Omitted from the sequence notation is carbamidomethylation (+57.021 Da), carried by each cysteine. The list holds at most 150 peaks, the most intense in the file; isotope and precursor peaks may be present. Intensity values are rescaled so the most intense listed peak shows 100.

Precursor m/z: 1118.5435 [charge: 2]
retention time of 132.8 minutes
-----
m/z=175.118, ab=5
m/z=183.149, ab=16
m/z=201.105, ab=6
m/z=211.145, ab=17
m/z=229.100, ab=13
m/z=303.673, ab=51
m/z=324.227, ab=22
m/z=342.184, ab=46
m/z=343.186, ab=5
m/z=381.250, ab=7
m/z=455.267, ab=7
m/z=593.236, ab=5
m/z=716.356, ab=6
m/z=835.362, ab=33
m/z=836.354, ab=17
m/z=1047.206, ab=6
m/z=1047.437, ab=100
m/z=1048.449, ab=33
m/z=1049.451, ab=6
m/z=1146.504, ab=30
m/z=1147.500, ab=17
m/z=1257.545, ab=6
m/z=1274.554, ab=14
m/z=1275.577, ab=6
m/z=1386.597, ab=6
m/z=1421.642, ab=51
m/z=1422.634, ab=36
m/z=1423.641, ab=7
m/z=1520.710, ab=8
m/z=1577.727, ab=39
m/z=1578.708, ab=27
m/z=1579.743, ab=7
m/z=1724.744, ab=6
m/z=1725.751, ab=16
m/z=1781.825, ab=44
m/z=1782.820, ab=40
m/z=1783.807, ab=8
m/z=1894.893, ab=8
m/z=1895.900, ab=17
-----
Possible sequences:
* MPILGFGVFQVPDLEECER (0.99)
PTMs: only the fixed ones | Chemical formula: C100H154N24O30S2 | Calculated monoisotopic mass: 2235.0704 Da | Error: +0.9 ppm | Source protein: Aldo/keto reductase (IGS65_004615, A0AAX1K4W7) | Protein positions: 1-19 | Protein's organism: Streptococcus mutans | Measured neutral mass: 2235.072 Da
Fragment ions: 175.118 [y1] | 183.149 [PI-28 internal] | 201.105 [a2] | 211.145 [PI internal] | 229.100 [b2] | 324.227 [PIL internal] | 342.184 [b3] | 343.186 [b3 isotope] | 381.250 [PILG internal] | 455.267 [b4] | 593.236 [y4] | 835.362 [y6] | 1047.437 [y8] | 1048.449 [y8 isotope] | 1049.451 [y8 2nd isotope] | 1146.504 [y9] | 1147.500 [y9 isotope] | 1257.545 [y10-17] | 1274.554 [y10] | 1421.642 [y11] | 1422.634 [y11 isotope] | 1423.641 [y11 2nd isotope] | 1520.710 [y12] | 1577.727 [y13] | 1781.825 [y15] | 1782.820 [y15 isotope] | 1894.893 [y16] | 1895.900 [y16 isotope]

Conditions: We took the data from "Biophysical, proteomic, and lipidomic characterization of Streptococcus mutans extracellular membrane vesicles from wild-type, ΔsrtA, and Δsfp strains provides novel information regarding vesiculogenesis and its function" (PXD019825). Species sampled: Streptococcus mutans serotype C. Recorded for this sample: material: cytoplasmic membrane; medium: Terleckyj defined medium; genotype: wild type. Peptides were generated by digestion with trypsin. MS/MS acquired on Q Exactive HF.